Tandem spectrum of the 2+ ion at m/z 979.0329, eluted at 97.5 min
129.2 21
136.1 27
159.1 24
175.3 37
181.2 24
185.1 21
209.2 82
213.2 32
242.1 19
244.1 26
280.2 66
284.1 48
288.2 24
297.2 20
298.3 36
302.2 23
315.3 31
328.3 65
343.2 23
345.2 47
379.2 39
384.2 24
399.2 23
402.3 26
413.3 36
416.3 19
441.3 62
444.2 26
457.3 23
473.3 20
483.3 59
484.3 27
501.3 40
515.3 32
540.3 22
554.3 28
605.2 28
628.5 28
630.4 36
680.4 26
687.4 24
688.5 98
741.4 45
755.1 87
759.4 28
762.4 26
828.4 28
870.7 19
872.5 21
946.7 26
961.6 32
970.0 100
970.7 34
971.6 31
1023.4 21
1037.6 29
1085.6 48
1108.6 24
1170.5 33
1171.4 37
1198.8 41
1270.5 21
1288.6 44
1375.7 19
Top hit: EK[Carbamidomethyl]SVEELNTELLNLLR
Confidence: 0.60
Also possible: [Carbamidomethyl]-EKSVEELNTELLNLLR - 0.10
These differ only in where the modification sits.
Neutral mass: 1956.051 Da
Peak annotations (first sequence): precursor-H2O++ = 970.0, b4-H2O+ = 483.3, y9+ = 1085.6, y6+ = 741.4, y10+ = 1198.8, b4+ = 501.3, y1+ = 175.3, b5+ = 630.4, y4+ = 515.3, b2+ = 315.3, y8+ = 971.6, y5+ = 628.5, b6+ = 759.4, b3+ = 402.3, y2+ = 288.2, b3-H2O+ or y3-NH3+ = 384.2, b7+ = 872.5, b2-H2O+ = 297.2, a4+ = 473.3, y7+ = 870.7

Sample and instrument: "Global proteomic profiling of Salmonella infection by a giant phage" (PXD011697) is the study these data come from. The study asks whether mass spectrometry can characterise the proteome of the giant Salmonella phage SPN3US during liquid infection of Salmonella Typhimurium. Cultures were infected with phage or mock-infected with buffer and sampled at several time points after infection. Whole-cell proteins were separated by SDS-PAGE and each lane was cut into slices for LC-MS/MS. Sample details: organism: Salmonella enterica serovar Typhimurium; material: cells; medium: M9CA medium with glucose. Proteins were cut into peptides with trypsin. Data acquired on Orbitrap Fusion Lumos. Fragment m/z values are accurate only to about 0.5.